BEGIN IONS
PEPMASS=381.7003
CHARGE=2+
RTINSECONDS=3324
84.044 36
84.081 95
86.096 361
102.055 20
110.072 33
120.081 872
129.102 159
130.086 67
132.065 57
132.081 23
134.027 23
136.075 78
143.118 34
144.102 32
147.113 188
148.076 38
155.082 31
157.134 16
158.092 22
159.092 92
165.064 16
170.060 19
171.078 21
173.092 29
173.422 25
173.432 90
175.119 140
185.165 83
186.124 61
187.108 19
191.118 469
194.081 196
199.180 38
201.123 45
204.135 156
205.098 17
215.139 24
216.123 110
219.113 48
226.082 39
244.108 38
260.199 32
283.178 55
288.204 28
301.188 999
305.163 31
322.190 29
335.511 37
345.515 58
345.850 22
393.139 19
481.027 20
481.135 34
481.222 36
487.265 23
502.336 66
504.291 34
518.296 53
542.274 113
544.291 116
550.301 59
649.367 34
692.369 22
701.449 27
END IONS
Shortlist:
1) AFGWPGK [0.99]
Modifications: none | Backbone bonds with an ion: 5 of 6 | Species: Mus musculus | Precursor neutral mass: 761.386 Da
Ion assignments:
84.081  imm(K-NH3)
120.081  imm(F)
129.102  y1-H2O
130.086  y1-NH3
147.113  y1
155.082  internal-PG
159.092  imm(W)
186.124  y2-H2O
187.108  y2-NH3
191.118  a2
204.135  y2
205.098  internal-FG
219.113  b2
244.108  internal-GW
283.178  y3-H2O
301.188  y3
487.265  y4
544.291  y5

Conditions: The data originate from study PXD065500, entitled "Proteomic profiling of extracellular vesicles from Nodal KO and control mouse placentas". The sample originates from Mus musculus. The sample: material: placental extracellular vesicles; time: embryonic day 10.5; extract: size exclusion chromatography EVs, gel band. Digestion of the proteins employed trypsin. Instrument of acquisition: Orbitrap Fusion.